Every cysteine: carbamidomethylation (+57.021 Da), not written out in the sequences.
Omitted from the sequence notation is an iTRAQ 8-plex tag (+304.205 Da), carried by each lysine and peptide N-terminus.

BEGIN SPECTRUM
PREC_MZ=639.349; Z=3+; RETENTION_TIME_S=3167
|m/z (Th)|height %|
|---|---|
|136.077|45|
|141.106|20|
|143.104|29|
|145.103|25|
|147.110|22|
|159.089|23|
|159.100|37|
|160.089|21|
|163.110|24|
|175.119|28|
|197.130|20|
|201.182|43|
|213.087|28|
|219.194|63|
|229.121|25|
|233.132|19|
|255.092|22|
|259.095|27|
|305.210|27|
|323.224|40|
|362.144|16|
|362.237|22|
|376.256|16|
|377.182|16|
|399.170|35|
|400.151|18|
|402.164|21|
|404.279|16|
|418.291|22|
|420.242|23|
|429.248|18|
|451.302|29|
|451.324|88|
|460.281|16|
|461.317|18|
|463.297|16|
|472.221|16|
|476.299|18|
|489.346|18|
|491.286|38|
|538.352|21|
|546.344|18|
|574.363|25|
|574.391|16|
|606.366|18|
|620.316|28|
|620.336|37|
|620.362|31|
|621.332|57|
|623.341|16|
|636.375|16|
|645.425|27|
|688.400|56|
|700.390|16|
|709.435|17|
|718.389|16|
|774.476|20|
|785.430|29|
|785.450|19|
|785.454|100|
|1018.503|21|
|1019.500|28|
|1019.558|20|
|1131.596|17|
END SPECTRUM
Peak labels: 175.119 = y1 | 460.281 = y4 | 688.400 = y6 | 785.450 = y7 | 491.286 = b1 | 620.336 = b2 | 1018.503 = b5 | 1131.596 = b6 | 463.297 = a1 | 159.089 = immonium W
Peptide: WEPWDLPDLSVVR
ID confidence: 0.99
PTMs: only the fixed ones
Formula: C83[13C]7H134N21[15N]O24
Calculated mass: 1915.0147 Da
Intensity explained: 16%
Source protein: NAC domain-containing protein (Ahy_B07g086781, A0A444YAM6)
Protein's organism: Arachis hypogaea
Order not shown by the fragments: P3-D5, D8-L9, S10-V12

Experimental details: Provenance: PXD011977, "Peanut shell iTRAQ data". The sample under study is from Arachis hypogaea. Experimental condition: run type: fraction series; material: shell; extract: high-pH reversed-phase peptide fraction; itraq channels: mixed treatment conditions. The protease used was trypsin. Mass spectrometer: TripleTOF 5600.